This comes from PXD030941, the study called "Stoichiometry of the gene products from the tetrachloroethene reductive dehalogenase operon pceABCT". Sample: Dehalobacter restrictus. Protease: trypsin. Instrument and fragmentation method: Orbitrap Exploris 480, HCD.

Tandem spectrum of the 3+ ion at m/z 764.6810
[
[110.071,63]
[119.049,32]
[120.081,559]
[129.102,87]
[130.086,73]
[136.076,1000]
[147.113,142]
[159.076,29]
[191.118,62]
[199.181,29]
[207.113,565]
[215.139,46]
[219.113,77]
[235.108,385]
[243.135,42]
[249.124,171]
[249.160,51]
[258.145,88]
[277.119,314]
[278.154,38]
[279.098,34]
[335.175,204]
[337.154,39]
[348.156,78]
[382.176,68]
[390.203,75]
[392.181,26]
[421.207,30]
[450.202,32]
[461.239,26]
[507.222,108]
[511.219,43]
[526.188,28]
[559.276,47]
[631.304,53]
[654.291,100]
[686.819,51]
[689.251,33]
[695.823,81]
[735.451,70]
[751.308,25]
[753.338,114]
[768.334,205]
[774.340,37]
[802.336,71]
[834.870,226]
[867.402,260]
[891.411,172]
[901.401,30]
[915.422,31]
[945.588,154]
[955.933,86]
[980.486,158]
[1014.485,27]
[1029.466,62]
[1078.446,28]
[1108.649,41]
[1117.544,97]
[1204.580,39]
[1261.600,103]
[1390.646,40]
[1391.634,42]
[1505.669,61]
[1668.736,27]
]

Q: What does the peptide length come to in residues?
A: Peptide length = 20 residues.

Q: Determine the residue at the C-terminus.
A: That is lysine (K).

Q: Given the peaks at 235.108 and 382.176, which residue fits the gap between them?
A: The residue mass of phenylalanine (F) is 147.068, which matches the gap of 147.068.

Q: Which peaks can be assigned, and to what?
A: immonium H (110.071), immonium F (120.081), y1-H2O (129.102), y1-NH3 (130.086), immonium Y (136.076), y1 (147.113), AF-CO internal (191.118), a2 (207.113), EL-CO internal (215.139), AF internal (219.113), b2 (235.108), EL internal (243.135), FE-CO internal (249.124), FE internal (277.119), y2 (278.154), YD internal (279.098), y3 (335.175), AFE internal (348.156), b3 (382.176), FEL internal (390.203), LYD internal (392.181), y4 (450.202), AFEL internal (461.239), y5 (507.222), b4 (511.219), y10^2 (559.276), y12^2 (631.304), y6 (654.291), y13-H2O^2 (686.819), y13^2 (695.823), y7-NH3 (751.308), y14^2 (753.338), y7 (768.334), y15^2 (834.870), y8 (867.402), y16^2 (891.411), y17^2 (955.933), y9 (980.486), y18^2 (1029.466), y10 (1117.544), y11 (1204.580), y12 (1261.600), y13 (1390.646), y14 (1505.669), y15 (1668.736)

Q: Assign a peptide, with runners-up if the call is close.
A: YAFELYDEGSHIVNFGDGMK - 0.99